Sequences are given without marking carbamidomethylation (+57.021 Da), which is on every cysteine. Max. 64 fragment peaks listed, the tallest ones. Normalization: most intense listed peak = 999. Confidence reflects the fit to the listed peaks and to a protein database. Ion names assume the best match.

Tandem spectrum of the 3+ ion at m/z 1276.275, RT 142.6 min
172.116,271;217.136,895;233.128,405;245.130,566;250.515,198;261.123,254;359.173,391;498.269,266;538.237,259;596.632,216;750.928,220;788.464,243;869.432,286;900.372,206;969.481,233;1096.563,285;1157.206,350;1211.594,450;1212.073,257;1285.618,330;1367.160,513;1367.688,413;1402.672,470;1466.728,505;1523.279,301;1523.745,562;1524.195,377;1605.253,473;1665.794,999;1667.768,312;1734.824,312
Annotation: a2 217.14, b2 245.13, b3 359.17, y4 498.27, y7 869.43, y17²⁺ 969.48, y9 1096.56, y10 1211.59, y14 1665.79, y29²⁺ 1734.82
Putative IDs:
1. MLNPYYNQAYFLLEEGSKPEEVDQVLEEFGFK, 0.90
Modifications: none
Chemical formula: C177H256N38O55S
Monoisotopic mass: 3825.8124 Da
Cleavages seen: 8 of 31
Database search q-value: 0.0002
Protein's organism: Homo sapiens
Neutral mass: 3825.803 Da
Order taken from the database: M1-L2, P4-E15, G16-K18, P19-V22, Q24-V25, L26-E28, F29-K32

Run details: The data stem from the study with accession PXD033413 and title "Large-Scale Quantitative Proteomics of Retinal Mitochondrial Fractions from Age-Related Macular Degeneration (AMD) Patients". The sample comes from Homo sapiens. The sample: material: retinal pigment epithelium, organelle-enriched fraction; clinical group: no AMD (Minnesota Grading System stage 1). Proteins were subjected to digestion with trypsin. Acquisition was done on Orbitrap Fusion Lumos.